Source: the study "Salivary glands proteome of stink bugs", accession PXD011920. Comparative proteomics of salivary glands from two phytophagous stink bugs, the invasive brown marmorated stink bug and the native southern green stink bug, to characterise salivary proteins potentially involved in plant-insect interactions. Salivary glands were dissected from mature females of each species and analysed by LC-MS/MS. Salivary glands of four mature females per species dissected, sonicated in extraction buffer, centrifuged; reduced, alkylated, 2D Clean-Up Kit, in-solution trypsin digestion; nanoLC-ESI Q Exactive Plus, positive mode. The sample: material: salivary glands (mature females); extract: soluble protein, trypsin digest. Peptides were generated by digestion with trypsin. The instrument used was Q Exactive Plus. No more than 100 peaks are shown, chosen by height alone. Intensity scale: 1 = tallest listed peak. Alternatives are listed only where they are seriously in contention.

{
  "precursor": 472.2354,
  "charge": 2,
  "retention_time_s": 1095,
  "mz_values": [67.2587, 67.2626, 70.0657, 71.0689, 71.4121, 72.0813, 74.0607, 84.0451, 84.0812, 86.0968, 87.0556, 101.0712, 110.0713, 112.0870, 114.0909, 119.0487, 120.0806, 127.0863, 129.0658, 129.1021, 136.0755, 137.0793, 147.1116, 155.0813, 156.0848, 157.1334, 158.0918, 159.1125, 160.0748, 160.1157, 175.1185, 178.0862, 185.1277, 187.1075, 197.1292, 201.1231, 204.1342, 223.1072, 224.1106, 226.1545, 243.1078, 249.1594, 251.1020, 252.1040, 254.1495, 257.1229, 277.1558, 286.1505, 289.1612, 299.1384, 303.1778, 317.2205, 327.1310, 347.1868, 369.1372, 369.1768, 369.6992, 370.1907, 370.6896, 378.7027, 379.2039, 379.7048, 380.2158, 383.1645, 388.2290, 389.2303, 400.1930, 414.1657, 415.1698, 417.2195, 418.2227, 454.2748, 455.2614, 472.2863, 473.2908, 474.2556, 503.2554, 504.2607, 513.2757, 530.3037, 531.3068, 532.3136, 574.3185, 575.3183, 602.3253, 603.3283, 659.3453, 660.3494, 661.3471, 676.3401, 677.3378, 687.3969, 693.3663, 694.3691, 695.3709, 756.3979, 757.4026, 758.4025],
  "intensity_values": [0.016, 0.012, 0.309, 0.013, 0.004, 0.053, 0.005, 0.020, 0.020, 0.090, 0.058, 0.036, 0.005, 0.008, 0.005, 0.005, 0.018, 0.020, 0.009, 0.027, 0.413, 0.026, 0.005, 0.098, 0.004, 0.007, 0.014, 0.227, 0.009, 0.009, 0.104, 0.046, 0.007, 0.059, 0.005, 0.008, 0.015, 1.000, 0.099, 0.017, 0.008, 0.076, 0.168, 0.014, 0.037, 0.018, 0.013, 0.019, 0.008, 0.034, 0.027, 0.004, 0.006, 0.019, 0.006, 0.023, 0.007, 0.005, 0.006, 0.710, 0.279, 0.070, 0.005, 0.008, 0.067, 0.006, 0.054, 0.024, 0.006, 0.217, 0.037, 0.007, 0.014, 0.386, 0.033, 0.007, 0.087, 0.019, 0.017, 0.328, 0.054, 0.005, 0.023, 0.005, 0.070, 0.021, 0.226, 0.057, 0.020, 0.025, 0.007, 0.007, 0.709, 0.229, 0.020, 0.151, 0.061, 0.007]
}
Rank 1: SYYLNQR
P(correct): 98%
Competing matches: none
Calculated monoisotopic mass: 942.4559 Da
Precursor error: +0.3 ppm
Intensity explained: 53%
Backbone bonds with an ion: 5 of 6
Peak annotations:
ion	m/z
a2	223.1072
y5	693.3663
imm(Y)	136.0755
y4	530.3037
y5 M+1	694.3691
y3	417.2195
b2	251.1020
y1	175.1185
a2 M+1	224.1106
imm(L/I)	86.0968
internal YL-CO	249.1594
imm(N)	87.0556
y4 M+1	531.3068
y3-NH3	400.1930
y3 M+1	418.2227
imm(Q)	101.0712
internal YY-CO	299.1384
y2	303.1778
imm(Y) M+1	137.0793
y5-NH3	676.3401
b3	414.1657
y5 M+2	695.3709
imm(Q-NH3)	84.0451
y2-NH3	286.1505
y5²⁺	347.1868
y4-NH3	513.2757
y1-NH3	158.0918
b2 M+1	252.1040
internal YL	277.1558
imm(R-NH3)	112.0870
internal NQ	243.1078
y5-NH3 M+1	677.3378
b3 M+1	415.1698
internal YY	327.1310
y4 M+2	532.3136